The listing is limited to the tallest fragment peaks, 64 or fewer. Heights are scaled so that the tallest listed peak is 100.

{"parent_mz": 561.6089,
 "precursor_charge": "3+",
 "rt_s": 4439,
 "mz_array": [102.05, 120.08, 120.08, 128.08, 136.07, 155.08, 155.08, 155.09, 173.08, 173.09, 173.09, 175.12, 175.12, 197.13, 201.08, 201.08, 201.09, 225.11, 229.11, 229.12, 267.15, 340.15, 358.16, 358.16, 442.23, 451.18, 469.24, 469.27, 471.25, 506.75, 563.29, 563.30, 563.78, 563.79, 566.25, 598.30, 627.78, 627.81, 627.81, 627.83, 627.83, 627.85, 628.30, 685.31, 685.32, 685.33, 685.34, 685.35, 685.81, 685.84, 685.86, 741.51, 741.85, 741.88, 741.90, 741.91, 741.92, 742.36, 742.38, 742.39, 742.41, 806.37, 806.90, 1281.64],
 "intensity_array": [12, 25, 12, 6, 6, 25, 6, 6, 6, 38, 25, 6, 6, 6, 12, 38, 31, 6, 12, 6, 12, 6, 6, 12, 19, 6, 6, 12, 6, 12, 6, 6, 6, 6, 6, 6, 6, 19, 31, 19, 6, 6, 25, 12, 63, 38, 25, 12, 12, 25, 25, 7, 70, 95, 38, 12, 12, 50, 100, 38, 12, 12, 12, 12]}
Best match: AELDELEREEFFR
P(correct): 99%
Modifications: none
Mass error: +6.0 ppm
Bonds covered: 9 of 12
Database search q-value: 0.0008
Protein's organism: Chlamydomonas reinhardtii
Order not shown by the fragments: A1-E2, R8-E9
Explained peaks: y1+ 175.12; y3+ 469.27; y4+ 598.30; y6++ 442.23; y7++ 506.75; y8++ 563.29; y9++ 627.81; y10++ 685.32; y11++ 741.88; b2+ 201.09; a2+ 173.09; int. ELD 358.16; int. LDEL 471.25; imm F 120.08; y8++ isotope 563.79

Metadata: The material is from Chlamydomonas reinhardtii. Cleaved with trypsin. MS used: TripleTOF 5600.